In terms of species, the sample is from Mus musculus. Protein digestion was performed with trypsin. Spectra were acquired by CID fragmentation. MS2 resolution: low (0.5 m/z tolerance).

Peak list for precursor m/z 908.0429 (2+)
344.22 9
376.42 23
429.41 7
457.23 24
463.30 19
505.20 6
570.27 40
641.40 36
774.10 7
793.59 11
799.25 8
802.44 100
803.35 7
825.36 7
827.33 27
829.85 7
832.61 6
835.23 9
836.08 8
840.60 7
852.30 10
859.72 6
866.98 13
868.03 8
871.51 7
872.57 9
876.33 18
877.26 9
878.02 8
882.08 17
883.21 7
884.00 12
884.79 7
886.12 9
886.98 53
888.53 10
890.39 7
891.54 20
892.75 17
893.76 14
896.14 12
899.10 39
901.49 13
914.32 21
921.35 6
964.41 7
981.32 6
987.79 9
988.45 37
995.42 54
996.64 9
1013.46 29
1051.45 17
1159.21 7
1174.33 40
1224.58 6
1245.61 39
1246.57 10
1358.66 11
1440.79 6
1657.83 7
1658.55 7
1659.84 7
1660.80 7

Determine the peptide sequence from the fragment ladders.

The 2+ precursor at m/z 908.0429 corresponds to a neutral mass of 1814.071 Da.

y ladder (C-terminus first), start = water + proton (19.018):
y1 376.42: +357.40 = K(+229.16)
y2 463.30: +86.88 = S
y 802.44: +339.14 = unidentified residues
y 901.49: +99.05 = V
y 988.45: +86.96 = S
y 1174.33: +185.88 = W
y 1245.61: +71.28 = A
y 1358.66: +113.05 = L/I
From the last y ion to the whole peptide (MH+): 456.42 = possibly A + R, or L/I + N, or Q + V, after taking off the terminal +229.16 (order not shown)

b series, N-terminal end first, starting from the mass of a proton (1.007):
b1 344.22: +343.21 = N with the terminal +229.16
b2 457.23: +113.01 = L/I
b3 570.27: +113.04 = L/I
b4 641.40: +71.13 = A
b5 827.33: +185.93 = W
b6 914.32: +86.99 = S
b7 1013.46: +99.14 = V

These singly charged ions give only part of the sequence: (+229.16)-NLLAWSV<gap 339.14>SK(+229.16). I and L are not distinguished.

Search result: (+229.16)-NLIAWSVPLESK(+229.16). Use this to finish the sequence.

- PLE: calculated 339.179, observed 339.14
Total: 1814.071 Da calculated, 1814.071 Da from the precursor.

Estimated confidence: 0.99
Interpreted peaks: 344.22 [b1] | 376.42 [y1] | 429.41 [a2] | 457.23 [b2] | 463.30 [y2] | 570.27 [b3] | 641.40 [b4] | 799.25 [a5] | 802.44 [y5] | 803.35 [y5 isotope] | 827.33 [b5] | 899.10 [parent-H2O^2] | 901.49 [y6] | 914.32 [b6] | 988.45 [y7] | 995.42 [b7-H2O] | 1013.46 [b7] | 1174.33 [y8] | 1245.61 [y9] | 1246.57 [y9 isotope] | 1358.66 [y10]